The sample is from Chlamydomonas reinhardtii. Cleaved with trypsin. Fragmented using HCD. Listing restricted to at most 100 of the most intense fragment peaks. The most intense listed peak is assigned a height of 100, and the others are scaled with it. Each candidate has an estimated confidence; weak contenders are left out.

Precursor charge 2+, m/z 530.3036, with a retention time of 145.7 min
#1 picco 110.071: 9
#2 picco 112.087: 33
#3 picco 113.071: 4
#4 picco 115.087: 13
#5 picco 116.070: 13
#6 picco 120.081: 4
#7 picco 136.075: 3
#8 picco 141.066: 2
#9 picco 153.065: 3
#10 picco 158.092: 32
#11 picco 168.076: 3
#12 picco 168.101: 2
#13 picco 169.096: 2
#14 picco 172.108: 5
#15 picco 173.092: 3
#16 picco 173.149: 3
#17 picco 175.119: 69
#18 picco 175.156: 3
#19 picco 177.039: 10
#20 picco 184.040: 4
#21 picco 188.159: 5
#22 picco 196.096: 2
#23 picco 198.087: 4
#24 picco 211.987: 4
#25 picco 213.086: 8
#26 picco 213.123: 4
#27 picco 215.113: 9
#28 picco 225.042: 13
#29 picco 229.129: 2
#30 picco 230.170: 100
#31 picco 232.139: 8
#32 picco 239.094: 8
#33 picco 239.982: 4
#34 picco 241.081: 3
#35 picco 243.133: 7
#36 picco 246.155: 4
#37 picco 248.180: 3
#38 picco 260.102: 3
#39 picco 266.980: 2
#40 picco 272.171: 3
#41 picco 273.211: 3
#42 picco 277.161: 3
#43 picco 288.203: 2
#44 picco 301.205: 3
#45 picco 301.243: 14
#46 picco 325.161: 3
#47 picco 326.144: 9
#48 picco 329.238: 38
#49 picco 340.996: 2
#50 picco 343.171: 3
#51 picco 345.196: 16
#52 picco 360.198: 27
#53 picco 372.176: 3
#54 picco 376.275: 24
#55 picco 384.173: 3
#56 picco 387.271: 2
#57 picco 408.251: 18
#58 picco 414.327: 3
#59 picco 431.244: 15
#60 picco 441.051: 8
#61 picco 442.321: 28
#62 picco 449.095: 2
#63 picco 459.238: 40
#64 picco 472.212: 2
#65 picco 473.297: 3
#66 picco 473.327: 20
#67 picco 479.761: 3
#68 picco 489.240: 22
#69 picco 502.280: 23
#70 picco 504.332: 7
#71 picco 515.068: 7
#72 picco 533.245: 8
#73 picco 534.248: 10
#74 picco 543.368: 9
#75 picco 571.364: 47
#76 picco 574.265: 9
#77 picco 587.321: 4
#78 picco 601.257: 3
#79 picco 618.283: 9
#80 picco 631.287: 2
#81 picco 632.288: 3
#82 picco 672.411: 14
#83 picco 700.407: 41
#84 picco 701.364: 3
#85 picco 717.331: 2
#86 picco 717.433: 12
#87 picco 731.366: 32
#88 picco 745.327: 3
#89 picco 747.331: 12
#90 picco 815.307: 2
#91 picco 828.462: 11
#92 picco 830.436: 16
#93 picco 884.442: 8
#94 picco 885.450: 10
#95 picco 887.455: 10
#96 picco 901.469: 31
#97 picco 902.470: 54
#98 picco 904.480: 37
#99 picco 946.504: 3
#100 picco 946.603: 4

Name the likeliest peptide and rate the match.
[TMT6plex]-VLEEQGR (99%)

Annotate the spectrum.
Imm-R-NH3 = 112.087, y1-NH3 = 158.092, y1 = 175.119, y2-NH3 = 215.113, intact tag = 230.170, y2 = 232.139, a1 = 301.243, b1 = 329.238, y3-NH3 = 343.171, y3 = 360.198, int(LEE) = 372.176, a2 = 414.327, b2 = 442.321, y4-NH3 = 472.212, y4 = 489.240, a3 = 543.368, b3 = 571.364, y5-NH3 = 601.257, y5 = 618.283, a4 = 672.411, b4 = 700.407, y6 = 731.366, b5 = 828.462

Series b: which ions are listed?
b1, b2, b3, b4 and b5.

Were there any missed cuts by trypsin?
No, none.

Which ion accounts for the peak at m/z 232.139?
The annotation at m/z 232.139 is y2, which stands for the last 2 residues (GR), charge 1+.